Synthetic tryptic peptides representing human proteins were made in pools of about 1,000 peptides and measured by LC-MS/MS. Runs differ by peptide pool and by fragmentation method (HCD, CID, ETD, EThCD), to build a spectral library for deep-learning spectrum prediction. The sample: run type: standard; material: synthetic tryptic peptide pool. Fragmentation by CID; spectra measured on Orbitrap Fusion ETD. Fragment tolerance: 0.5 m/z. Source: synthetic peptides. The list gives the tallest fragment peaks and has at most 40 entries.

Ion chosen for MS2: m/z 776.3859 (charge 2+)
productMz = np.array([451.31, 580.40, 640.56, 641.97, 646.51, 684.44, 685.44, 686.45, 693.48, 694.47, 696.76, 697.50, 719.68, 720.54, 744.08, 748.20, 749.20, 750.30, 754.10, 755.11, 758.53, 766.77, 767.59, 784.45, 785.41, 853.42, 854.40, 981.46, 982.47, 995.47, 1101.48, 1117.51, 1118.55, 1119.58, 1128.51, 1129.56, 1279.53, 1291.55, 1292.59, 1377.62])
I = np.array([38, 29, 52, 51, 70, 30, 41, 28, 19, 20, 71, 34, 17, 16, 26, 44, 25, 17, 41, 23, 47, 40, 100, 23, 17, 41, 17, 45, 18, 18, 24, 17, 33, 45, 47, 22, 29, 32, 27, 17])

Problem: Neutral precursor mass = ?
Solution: 1550.757 Da, obtained as 2 × (m/z − 1.00728).

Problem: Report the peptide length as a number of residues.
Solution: 11 residues in total.

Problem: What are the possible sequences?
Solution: LFYFQC(+57.02)IEYIR
Reliability: high, 99%
Runners-up: n/a

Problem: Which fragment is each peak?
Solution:
y3 +YIR 451.31
y4 +E 580.40
y5 +I 693.48
y6 +C(+57.02) 853.42
y7 +Q 981.46
y8 +F 1128.51
y9 +Y 1291.55
y9²⁺ 646.51
b8 1101.48
b10 +YI 1377.62
prec-H2O²⁺ 767.59
y6 isotope 854.40
y7 isotope 982.47
y8 isotope 1129.56
y9 isotope 1292.59

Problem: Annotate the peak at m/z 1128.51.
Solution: m/z 1128.51 is due to y8, that is, the last 8 residues (FQCIEYIR), charge 1+.

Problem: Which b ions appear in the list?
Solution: b8 and b10.